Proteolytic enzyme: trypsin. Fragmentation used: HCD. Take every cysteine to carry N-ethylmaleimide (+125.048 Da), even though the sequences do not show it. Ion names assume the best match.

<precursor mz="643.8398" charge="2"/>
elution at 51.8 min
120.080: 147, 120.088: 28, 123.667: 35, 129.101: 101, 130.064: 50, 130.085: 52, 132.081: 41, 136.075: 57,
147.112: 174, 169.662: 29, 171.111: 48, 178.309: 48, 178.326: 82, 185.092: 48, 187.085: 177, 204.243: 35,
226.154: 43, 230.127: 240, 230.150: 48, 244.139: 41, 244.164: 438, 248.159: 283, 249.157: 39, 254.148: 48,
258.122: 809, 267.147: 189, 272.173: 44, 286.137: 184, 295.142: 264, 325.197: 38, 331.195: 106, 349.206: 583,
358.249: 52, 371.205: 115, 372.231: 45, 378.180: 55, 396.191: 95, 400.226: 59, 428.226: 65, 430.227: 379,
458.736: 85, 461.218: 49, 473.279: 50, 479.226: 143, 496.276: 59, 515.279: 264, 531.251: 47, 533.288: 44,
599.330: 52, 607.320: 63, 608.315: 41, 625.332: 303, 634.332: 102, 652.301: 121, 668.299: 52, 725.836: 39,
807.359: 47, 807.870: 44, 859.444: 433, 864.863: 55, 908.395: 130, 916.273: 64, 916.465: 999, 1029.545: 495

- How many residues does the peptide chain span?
  Number of residues: 12.

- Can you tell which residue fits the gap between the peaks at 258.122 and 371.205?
  Gap: 113.083 | Match: leucine or isoleucine (L/I) | Residue mass: 113.084

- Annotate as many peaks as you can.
  147.112 (y1), 533.288 (y5), 634.332 (y6), 859.444 (y8), 430.227 (y8^2+), 916.465 (y9), 458.736 (y9^2+), 1029.545 (y10), 515.279 (y10^2+), 608.315 (y11^2+), 258.122 (b2), 371.205 (b3), 428.226 (b4), 129.101 (y1-H2O), 130.085 (y1-NH3), 230.127 (a2), 171.111 (LG internal)

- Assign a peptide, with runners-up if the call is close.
  AWLGPQTSDAIK - 0.99

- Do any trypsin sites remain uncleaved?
  No site was missed.

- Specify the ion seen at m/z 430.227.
  That peak, m/z 430.227, is y8^2+: the last 8 residues (PQTSDAIK), charge 2+.